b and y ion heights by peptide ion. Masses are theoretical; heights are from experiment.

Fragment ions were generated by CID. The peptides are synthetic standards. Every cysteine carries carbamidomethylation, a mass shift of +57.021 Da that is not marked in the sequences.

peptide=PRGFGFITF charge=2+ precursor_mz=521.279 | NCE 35
166.086; 200 [y1+]
254.161; 30 [b2+]
267.134; 440 [y2+]
380.218; 30 [y3+]
388.216; 40 [b7++]
438.740; 999 [b8++]
458.251; 40 [b4+]
515.273; 20 [b5+]
584.308; 20 [y5+]
662.341; 90 [b6+]
775.425; 719 [b7+]
788.398; 10 [y7+]
876.473; 270 [b8+]

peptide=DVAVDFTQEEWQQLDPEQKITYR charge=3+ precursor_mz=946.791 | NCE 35
286.140; 40 [b3+]
385.208; 40 [b4+]
500.235; 20 [b5+]
517.785; 70 [y8++]
575.299; 30 [y9++]
631.841; 10 [y10++]
647.304; 30 [b6+]
695.870; 30 [y11++]
748.351; 40 [b7+]
759.899; 30 [y12++]
852.939; 60 [y13++]
917.460; 90 [y14++]
937.510; 20 [y7+]
981.981; 130 [y15++]
1034.563; 20 [y8+]
1046.011; 150 [y16++]
1096.535; 300 [y17++]
1170.069; 260 [y18++]
1227.582; 999 [y19++]
1277.116; 270 [y20++]
1312.635; 210 [y21++]

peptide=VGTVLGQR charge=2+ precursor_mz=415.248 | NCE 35
157.097; 60 [b2+]
175.119; 110 [y1+]
258.145; 110 [b3+]
286.679; 20 [y5++]
303.178; 60 [y2+]
337.203; 200 [y6++]
357.213; 250 [b4+]
360.199; 999 [y3+]
365.714; 20 [y7++]
470.297; 370 [b5+]
473.283; 969 [y4+]
527.319; 20 [b6+]
572.352; 240 [y5+]
655.377; 90 [b7+]
673.399; 170 [y6+]
730.421; 110 [y7+]

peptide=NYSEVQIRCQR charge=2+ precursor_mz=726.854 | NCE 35
278.114; 208 [b2+]
303.178; 83 [y2+]
365.146; 42 [b3+]
430.730; 42 [y6++]
463.208; 375 [y3+]
480.264; 999 [y7++]
494.188; 83 [b4+]
544.785; 125 [y8++]
575.769; 83 [b9++]
588.301; 125 [y9++]
593.257; 83 [b5+]
619.309; 83 [y4+]
639.798; 83 [b10++]
669.833; 250 [y10++]
834.399; 83 [b7+]
860.452; 83 [y6+]
990.500; 166 [b8+]
1150.531; 83 [b9+]
1278.590; 250 [b10+]

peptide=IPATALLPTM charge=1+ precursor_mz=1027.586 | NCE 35
348.159; 30 [y3+]
383.229; 30 [b4+]
454.266; 260 [b5+]
461.243; 40 [y4+]
567.350; 999 [b6+]
680.434; 879 [b7+]
746.412; 20 [y7+]
777.487; 20 [b8+]
878.535; 50 [b9+]
914.502; 10 [y9+]

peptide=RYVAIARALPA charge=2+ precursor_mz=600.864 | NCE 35
187.108; 280 [y2+]
299.687; 20 [y6++]
300.192; 30 [y3+]
320.172; 50 [b2+]
337.703; 20 [b6++]
356.229; 20 [y7++]
371.229; 20 [y4+]
415.753; 759 [b7++]
419.240; 50 [b3+]
441.282; 30 [y9++]
451.272; 470 [b8++]
490.277; 140 [b4+]
507.814; 999 [b9++]
522.814; 40 [y10++]
527.330; 230 [y5+]
556.340; 270 [b10++]
603.361; 100 [b5+]
674.398; 150 [b6+]
711.451; 110 [y7+]
782.488; 310 [y8+]
830.500; 30 [b7+]
881.557; 460 [y9+]
901.537; 30 [b8+]
1014.621; 20 [b9+]
1044.620; 849 [y10+]

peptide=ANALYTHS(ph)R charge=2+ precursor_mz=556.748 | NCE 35
175.119; 110 [y1+]
186.087; 320 [b2+]
257.124; 879 [b3+]
290.616; 10 [y4++]
342.117; 470 [y2+]
370.208; 300 [b4+]
372.147; 80 [y5++]
386.193; 80 [b7++]
428.689; 210 [y6++]
464.208; 789 [y7++]
469.692; 90 [b8++]
479.176; 280 [y3+]
521.229; 250 [y8++]
533.272; 400 [b5+]
580.224; 440 [y4+]
634.320; 120 [b6+]
743.287; 999 [y5+]
771.378; 160 [b7+]
856.371; 330 [y6+]
927.408; 110 [y7+]
938.377; 120 [b8+]

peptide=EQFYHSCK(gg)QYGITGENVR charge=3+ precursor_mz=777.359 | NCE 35
258.108; 20 [b2+]
353.153; 20 [b5++]
388.230; 90 [y3+]
405.177; 20 [b3+]
423.227; 10 [y8++]
504.759; 20 [y9++]
517.273; 70 [y4+]
568.240; 30 [b4+]
574.294; 549 [y5+]
597.753; 70 [b8++]
661.783; 200 [b9++]
675.342; 999 [y6+]
689.857; 110 [y11++]
705.299; 60 [b5+]
743.314; 450 [b10++]
769.873; 20 [y12++]
788.426; 260 [y7+]
792.331; 30 [b6+]
813.389; 110 [y13++]
828.367; 300 [b12++]
845.448; 949 [y8+]
878.891; 270 [b13++]
881.918; 160 [y14++]
907.402; 30 [b14++]
952.362; 100 [b7+]
963.450; 150 [y15++]
971.923; 70 [b15++]
1008.511; 430 [y9+]
1028.945; 50 [b16++]
1036.984; 300 [y16++]
1078.479; 80 [b17++]
1101.013; 10 [y17++]
1136.569; 80 [y10+]
1194.500; 30 [b8+]
1322.558; 20 [b9+]

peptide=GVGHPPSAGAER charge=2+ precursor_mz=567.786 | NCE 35
351.178; 360 [b4+]
352.180; 50 [b8++]
392.701; 140 [y8++]
432.220; 10 [y4+]
448.230; 50 [b5+]
461.230; 60 [y9++]
480.730; 20 [b11++]
489.741; 80 [y10++]
545.283; 30 [b6+]
590.289; 20 [y6+]
687.342; 90 [y7+]
784.395; 999 [y8+]
960.453; 20 [b11+]

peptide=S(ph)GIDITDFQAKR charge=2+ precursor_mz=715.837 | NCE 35
453.138; 10 [b4+]
489.772; 20 [y8++]
547.285; 50 [y9++]
632.338; 50 [y11++]
649.378; 50 [y5+]
667.270; 999 [b6+]
764.405; 20 [y6+]
865.453; 40 [y7+]
978.537; 20 [y8+]
1093.564; 10 [y9+]